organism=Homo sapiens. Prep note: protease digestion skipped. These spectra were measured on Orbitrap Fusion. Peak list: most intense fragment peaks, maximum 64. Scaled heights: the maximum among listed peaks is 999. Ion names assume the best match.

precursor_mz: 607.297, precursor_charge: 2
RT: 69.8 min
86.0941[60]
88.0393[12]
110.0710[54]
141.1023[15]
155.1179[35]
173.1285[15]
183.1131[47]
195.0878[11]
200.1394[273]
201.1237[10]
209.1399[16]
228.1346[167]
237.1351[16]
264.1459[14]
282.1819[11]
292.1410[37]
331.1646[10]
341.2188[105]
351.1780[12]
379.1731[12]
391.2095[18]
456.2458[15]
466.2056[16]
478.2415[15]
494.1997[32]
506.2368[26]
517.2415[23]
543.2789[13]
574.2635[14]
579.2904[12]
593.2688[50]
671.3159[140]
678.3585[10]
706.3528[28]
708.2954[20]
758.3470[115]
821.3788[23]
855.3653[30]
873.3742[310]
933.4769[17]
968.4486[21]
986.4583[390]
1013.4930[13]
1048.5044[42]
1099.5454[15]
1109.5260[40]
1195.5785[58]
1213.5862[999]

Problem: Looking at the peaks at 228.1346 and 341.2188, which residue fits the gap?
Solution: Measured gap 113.0842 versus residue mass 113.0841: a match to leucine or isoleucine (L/I).

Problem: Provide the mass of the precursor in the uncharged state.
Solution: With 1.00728 as the proton mass, (m/z − 1.00728) × 2 = 1212.579 Da.

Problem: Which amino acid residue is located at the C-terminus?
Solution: F (phenylalanine).

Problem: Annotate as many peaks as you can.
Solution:
mz,ion
517.2415,y4
574.2635,y5
671.3159,y6
758.3470,y7
873.3742,y8
986.4583,y9
1099.5454,y10
228.1346,b2
341.2188,b3
456.2458,b4
543.2789,b5
933.4769,b9
1048.5044,b10
855.3653,y8-H2O
968.4486,y9-H2O
200.1394,a2
1213.5862,p
195.0878,GH internal
209.1399,HV-CO internal
237.1351,HV internal
292.1410,PGH internal
379.1731,SPGH internal
391.2095,PGHV internal
506.2368,PGHVD internal
88.0393,D immonium
110.0710,H immonium

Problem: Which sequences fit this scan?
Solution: NLIDSPGHVDF (99%)

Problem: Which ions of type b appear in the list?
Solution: b2, b3, b4, b5, b9 and b10.

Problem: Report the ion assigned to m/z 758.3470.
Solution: m/z 758.3470 is due to y7, that is, the last 7 residues (SPGHVDF), charge 1+.

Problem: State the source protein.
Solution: Elongation factor-like GTPase 1 (EFL1, Q7Z2Z2), residues 89 to 99; the same sequence is also encoded elsewhere (other genes: 1).

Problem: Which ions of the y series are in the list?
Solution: y4, y5, y6, y7, y8, y9 and y10.